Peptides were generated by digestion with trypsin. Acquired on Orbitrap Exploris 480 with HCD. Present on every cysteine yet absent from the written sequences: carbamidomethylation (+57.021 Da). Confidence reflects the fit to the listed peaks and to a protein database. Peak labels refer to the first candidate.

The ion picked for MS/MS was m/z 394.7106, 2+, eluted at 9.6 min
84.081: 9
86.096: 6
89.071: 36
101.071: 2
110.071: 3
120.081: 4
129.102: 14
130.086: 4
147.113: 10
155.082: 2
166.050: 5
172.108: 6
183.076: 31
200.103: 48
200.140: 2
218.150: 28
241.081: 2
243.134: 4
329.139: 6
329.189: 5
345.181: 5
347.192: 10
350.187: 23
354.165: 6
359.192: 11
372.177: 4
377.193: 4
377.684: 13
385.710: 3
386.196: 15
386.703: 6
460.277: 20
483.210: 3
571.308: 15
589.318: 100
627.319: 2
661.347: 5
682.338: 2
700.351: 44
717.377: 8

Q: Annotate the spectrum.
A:
147.11 y1
218.15 y2
347.19 y3
460.28 y4
589.32 y5
717.38 y6
359.19 y6++
200.10 b2
129.10 y1-H2O
130.09 y1-NH3
200.14 y2-H2O
571.31 y5-H2O
700.35 y6-NH3
350.19 y6-H2O++
183.08 b2-NH3
172.11 a2
385.71 parent-H2O++
386.20 parent-NH3++
243.13 int. EL
354.17 int. ELE-H2O
372.18 int. ELE
84.08 Imm-K-NH3
86.10 Imm-L/I
101.07 Imm-Q

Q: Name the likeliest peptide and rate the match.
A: AQELEAK [near certain, 99%]

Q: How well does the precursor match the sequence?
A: The computed m/z is 394.7111; the error is therefore -1.2 ppm.

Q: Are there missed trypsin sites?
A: Missed cleavages: none.

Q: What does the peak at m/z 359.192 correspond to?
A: m/z 359.192 corresponds to y6++, i.e. the last 6 residues (QELEAK), charge 2+.

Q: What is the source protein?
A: Surfeit locus protein 6 (Surf6, P70279), residues 255 to 261.